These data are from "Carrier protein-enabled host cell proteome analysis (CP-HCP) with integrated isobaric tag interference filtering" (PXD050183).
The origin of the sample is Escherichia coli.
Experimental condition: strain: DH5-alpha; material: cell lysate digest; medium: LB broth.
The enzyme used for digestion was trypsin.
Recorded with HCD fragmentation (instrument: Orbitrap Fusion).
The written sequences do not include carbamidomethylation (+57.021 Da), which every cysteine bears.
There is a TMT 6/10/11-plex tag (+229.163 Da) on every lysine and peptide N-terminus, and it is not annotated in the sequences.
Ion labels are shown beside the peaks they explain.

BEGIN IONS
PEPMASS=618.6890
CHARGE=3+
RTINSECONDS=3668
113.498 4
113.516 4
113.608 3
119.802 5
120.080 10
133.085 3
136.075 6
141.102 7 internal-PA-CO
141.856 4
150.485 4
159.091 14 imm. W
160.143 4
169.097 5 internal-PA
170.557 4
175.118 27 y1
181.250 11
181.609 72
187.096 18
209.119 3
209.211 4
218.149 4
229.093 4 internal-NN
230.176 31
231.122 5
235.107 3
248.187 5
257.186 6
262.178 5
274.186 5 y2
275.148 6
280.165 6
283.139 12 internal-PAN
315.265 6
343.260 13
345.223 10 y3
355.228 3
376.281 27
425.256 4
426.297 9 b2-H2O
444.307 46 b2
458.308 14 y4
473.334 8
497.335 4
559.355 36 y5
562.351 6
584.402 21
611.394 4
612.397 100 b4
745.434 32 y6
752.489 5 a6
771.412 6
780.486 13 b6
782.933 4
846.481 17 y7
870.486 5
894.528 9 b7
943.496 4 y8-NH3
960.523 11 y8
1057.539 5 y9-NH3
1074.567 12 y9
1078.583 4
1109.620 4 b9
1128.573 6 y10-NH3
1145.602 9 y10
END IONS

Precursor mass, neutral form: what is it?
Multiplying (m/z − 1.00728) by 3 gives a neutral mass of 1853.045 Da.

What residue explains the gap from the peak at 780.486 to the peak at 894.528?
The gap equals 114.042 and corresponds to asparagine (N), which has a residue mass of 114.043.

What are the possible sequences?
LTPAPANNTWTIAVR
Certainty: 0.99

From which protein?
Glycine betaine-binding protein YehZ (yehZ, P33362), residues 121 to 135.

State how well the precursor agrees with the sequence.
Error in ppm: +4.8 (calculated m/z 618.6860).

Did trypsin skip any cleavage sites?
None present.

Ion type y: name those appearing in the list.
y1, y2, y3, y4, y5, y6, y7, y8, y9 and y10.